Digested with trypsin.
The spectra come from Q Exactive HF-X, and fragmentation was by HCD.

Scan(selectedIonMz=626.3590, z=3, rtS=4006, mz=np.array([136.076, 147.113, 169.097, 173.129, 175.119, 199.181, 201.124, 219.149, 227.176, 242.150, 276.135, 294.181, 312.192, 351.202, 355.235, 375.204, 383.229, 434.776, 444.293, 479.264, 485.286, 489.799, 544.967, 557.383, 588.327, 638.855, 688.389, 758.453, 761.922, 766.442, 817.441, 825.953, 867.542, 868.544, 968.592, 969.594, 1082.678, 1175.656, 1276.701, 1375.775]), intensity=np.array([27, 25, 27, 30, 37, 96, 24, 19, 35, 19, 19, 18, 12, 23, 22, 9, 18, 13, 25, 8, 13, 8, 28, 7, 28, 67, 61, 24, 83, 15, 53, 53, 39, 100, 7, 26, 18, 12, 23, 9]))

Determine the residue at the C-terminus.
Lysine [K].

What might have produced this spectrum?
LLQFVTGSSRVPLQGFK
Certainty: confident

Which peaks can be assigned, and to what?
{"147.113": "y1", "173.129": "int. VT-CO", "199.181": "a2", "201.124": "int. VT", "227.176": "b2", "242.150": "int. LQ", "276.135": "int. QF", "294.181": "y2", "351.202": "y3", "355.235": "b3", "375.204": "int. QFV", "479.264": "y4", "588.327": "y11++", "638.855": "y12++", "688.389": "y13++", "761.922": "y14++", "817.441": "y15-NH3++", "825.953": "y15++", "1175.656": "y11", "1276.701": "y12", "1375.775": "y13"}

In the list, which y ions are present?
y1, y2, y3, y4, y11, y12, y13, y14 and y15.

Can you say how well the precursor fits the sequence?
Theoretical m/z 626.3596; mass error -1.0 ppm.

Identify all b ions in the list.
b2 and b3.